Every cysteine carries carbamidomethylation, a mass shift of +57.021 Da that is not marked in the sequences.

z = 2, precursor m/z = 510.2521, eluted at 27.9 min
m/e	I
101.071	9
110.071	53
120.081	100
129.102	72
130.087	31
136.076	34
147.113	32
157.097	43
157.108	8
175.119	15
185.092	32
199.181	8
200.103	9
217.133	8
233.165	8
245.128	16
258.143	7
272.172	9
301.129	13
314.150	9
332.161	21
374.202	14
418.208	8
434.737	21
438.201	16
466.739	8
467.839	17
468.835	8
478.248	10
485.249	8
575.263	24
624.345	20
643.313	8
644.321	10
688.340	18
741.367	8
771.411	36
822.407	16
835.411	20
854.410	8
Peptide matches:
- SPFLHSGM(ox)K, near certain
Mods: oxidation on M8
Calculated mass: 1018.4906 Da
Error: -0.9 ppm
Intensity explained: 75%
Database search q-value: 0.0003
From protein: AT-rich interactive domain-containing protein 1A (ARID1A, O14497)
Protein positions: 1604-1612
Measured neutral mass: 1018.490 Da
Order not shown by the fragments: S6-M8
Labelled peaks: 147.113 (y1), 438.201 (y4), 575.263 (y5), 688.340 (y6), 835.411 (y7), 418.208 (y7++), 466.739 (y8++), 185.092 (b2), 332.161 (b3), 129.102 (y1-H2O), 130.087 (y1-NH3), 374.202 (y4-CH4SO), 624.345 (y6-CH4SO), 771.411 (y7-CH4SO), 434.737 (y8-CH4SO++), 314.150 (b3-H2O), 157.097 (a2), 217.133 (int. PF-CO), 245.128 (int. PF), 485.249 (int. FLHS), 110.071 (Imm-H), 120.081 (Imm-F)

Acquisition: Origin (species): Homo sapiens. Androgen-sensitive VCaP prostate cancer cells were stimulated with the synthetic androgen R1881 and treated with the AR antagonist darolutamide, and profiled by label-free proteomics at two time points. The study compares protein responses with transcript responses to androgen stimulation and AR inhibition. Recorded for this sample: strain: VCaP; material: prostate cancer cell line. Protease used: trypsin. Precursors were fragmented using HCD; instrument: Q Exactive Plus.